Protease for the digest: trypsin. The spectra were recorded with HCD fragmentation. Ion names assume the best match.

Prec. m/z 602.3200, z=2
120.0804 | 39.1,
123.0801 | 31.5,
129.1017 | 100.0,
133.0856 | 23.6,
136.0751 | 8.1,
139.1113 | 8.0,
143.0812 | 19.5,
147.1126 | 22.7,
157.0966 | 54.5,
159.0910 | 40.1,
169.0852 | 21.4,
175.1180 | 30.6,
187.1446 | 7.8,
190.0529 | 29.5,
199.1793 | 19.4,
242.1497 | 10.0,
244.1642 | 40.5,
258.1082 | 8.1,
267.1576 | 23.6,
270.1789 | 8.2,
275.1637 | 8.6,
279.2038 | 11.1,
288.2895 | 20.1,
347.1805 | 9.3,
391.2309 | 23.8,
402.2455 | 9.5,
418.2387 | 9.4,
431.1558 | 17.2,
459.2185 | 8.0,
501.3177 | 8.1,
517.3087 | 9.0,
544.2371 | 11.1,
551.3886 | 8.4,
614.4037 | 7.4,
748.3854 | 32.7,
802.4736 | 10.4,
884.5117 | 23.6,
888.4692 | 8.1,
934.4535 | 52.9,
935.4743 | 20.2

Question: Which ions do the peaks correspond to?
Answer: 120.0804 imm F, 129.1017 a1+, 147.1126 y1+, 157.0966 b1+, 159.0910 imm W, 244.1642 y2+, 270.1789 b2+, 391.2309 y3+, 431.1558 internal-WED, 459.2185 y7-NH3++, 544.2371 internal-IWED, 748.3854 y6+, 934.4535 y7+

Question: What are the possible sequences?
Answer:
1) [+43.0058]-IIWEDIFPK	very strong

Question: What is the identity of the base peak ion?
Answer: The peak at m/z 129.1017 comes from a1+, that is, the first residue (I), charge 1+, minus CO.

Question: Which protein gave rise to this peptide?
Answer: Glycogen debranching enzyme (AGL, P35573), residues 287 to 295.

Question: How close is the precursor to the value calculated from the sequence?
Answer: Referenced to the computed m/z of 602.3241, the error is -6.7 ppm.